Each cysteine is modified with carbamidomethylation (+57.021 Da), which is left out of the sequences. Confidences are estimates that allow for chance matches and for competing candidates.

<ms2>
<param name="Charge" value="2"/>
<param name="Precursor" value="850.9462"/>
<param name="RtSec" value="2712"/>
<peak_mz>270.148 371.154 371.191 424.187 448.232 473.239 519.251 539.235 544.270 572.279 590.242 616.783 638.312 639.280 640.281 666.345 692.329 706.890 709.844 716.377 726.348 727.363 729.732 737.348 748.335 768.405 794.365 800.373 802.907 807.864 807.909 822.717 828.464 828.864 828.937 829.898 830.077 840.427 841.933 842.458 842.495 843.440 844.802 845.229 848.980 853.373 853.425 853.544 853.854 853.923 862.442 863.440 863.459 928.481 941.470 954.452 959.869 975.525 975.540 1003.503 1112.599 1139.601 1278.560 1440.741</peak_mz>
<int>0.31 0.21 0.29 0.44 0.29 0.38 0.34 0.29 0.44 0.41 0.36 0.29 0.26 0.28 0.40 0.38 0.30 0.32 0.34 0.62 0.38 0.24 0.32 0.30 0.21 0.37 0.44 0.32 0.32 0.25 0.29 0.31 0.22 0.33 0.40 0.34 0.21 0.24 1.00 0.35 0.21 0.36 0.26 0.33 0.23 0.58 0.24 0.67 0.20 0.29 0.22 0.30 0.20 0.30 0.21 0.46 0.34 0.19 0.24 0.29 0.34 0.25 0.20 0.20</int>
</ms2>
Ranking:
1) PATTFAHLDATTVLSR - low
Precursor neutral mass: 1699.878 Da
Fragment annotation:
270.148  b3
371.191  b4
716.377  y13++
726.348  b7
841.933  precursor-H2O++
954.452  b9
975.540  y9
1112.599  y10

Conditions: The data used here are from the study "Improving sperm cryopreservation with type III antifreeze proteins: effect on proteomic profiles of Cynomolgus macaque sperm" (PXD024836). The sample: organism: Macaca fascicularis; material: sperm. Protein digestion was performed with trypsin. The mass spectrometer was timsTOF Pro.